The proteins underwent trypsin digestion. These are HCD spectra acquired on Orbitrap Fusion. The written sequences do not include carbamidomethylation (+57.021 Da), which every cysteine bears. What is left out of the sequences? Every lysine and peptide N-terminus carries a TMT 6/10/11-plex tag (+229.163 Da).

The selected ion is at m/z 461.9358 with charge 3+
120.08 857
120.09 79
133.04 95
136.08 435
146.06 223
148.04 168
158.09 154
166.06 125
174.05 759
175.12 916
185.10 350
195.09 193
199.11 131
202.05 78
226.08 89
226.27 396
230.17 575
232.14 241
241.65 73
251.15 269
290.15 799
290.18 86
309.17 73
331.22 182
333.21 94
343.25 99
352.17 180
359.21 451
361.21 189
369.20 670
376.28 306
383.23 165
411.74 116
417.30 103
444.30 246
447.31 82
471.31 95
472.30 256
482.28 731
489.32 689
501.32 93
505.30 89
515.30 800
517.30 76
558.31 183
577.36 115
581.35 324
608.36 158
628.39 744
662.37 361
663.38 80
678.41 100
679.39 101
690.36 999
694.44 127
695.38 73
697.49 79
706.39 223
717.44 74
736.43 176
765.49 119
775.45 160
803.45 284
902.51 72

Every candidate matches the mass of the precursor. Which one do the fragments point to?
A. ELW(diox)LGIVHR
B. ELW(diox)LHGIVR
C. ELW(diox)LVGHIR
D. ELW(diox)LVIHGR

D fits best. Matched b and y ions stand at 7 for A, 8 for B, 10 for C and 13 for D.

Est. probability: 90%
Fragment matches: 175.12 (y1) | 232.14 (y2) | 369.20 (y3) | 185.10 (y3++) | 482.28 (y4) | 241.65 (y4++) | 581.35 (y5) | 694.44 (y6) | 359.21 (b1) | 472.30 (b2) | 690.36 (b3) | 803.45 (b4) | 902.51 (b5) | 158.09 (y1-NH3) | 352.17 (y3-NH3) | 331.22 (a1) | 444.30 (a2) | 662.37 (a3) | 775.45 (a4) | 230.17 (tag ion)